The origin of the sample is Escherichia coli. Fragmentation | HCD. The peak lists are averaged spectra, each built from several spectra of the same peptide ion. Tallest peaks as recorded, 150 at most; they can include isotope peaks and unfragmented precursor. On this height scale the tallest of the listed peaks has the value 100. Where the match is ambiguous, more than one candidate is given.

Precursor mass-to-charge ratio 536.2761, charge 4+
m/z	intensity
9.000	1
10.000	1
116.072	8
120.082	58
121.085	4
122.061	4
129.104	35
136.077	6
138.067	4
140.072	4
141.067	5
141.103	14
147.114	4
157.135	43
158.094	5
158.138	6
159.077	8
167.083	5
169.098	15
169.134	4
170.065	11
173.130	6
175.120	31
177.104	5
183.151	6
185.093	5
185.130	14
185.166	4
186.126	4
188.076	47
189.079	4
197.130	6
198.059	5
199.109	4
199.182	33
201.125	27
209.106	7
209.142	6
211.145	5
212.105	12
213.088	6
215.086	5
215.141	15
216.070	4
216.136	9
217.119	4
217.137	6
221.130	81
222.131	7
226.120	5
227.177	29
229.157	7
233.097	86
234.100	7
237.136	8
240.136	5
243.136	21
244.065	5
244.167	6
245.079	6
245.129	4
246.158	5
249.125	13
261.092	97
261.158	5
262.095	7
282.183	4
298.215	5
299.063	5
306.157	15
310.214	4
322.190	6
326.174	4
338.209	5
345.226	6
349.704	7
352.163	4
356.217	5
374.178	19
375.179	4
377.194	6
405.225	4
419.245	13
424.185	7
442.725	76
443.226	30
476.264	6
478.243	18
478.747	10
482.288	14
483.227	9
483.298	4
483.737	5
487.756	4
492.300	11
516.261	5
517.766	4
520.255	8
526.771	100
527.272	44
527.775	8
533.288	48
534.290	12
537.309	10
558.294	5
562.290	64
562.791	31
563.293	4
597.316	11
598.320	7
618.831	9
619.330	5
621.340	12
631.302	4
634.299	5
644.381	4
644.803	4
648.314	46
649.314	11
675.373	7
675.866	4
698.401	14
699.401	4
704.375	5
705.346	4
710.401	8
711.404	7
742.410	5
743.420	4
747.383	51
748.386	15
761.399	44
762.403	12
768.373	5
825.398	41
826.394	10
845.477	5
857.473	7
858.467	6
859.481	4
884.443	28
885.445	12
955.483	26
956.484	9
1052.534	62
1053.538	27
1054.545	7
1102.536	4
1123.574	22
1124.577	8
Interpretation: AISKINDLDADEFLDHVAR (probable)
Modifications: none; Chemical formula: C93H148N26O32
Annotated peaks: 120.082 = F immonium | 121.085 = F immonium iso1 | 157.135 = a_2 | 158.094 = y_1-NH3 | 158.138 = a_2 iso1 | 175.120 = y_1 | 185.130 = b_2 | 244.167 = a_3 | 246.158 = y_2 | 345.226 = y_3 | 419.245 = b_8-H2O^2 | 482.288 = y_4 | 483.298 = y_4 iso1 | 597.316 = y_5 | 598.320 = y_5 iso1 | 710.401 = y_6 | 711.404 = y_6 iso1 | 742.410 = b_7 | 743.420 = b_7 iso1 | 857.473 = y_7 | 858.467 = y_7 iso1 | 859.481 = y_7 iso2